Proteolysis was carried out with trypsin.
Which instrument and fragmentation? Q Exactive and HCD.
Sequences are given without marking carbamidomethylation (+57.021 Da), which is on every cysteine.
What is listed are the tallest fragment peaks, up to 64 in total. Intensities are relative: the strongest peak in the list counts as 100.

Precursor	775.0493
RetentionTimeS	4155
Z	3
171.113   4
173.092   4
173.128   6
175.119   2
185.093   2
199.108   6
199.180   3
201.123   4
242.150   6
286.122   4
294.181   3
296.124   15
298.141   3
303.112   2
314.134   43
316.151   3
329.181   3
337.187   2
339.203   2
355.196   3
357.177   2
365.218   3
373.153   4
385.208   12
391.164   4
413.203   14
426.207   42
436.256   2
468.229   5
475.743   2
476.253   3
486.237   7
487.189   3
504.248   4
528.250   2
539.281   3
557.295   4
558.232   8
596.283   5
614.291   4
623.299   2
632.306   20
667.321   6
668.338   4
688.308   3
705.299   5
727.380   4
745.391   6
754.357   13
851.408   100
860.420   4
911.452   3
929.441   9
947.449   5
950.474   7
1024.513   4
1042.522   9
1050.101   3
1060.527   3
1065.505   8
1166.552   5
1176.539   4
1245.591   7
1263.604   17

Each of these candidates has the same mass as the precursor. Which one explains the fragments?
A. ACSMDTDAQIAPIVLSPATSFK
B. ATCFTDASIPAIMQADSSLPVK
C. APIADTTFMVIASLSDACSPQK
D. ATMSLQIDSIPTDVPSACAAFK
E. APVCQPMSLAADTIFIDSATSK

Candidate D. Totals of matched b and y ions: 1 for A, 1 for B, 0 for C, 21 for D and 0 for E.

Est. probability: 99%
Peaks accounted for: 171.11: internal PT-28; 173.09: b2; 173.13: internal SL-28; 185.09: internal PS; 199.11: internal PT; 201.12: internal SL; 242.15: internal LQ; 286.12: b3-18; 294.18: y2; 296.12: internal PTD-18; 298.14: internal IDS-18; 303.11: internal ACA; 314.13: internal PTD; 316.15: internal IDS; 329.18: internal SLQ; 355.20: internal VPSA; 357.18: internal QID; 365.22: y3; 373.15: b4-18; 391.16: b4; 413.20: internal DSIP; 426.21: y8^2+; 436.26: y4; 475.74: y9^2+; 476.25: a5; 486.24: b5-18; 504.25: b5; 558.23: internal PSACAA; 596.28: y5; 614.29: b6-18; 623.30: y12-18^2+; 632.31: b6; 667.32: y6; 727.38: b7-18; 745.39: b7; 754.36: y7; 851.41: y8; 860.42: b8; 929.44: b9-18; 947.45: b9; 950.47: y9; 1042.52: b10-18; 1060.53: b10; 1065.51: y10; 1166.55: y11; 1245.59: y12-18; 1263.60: y12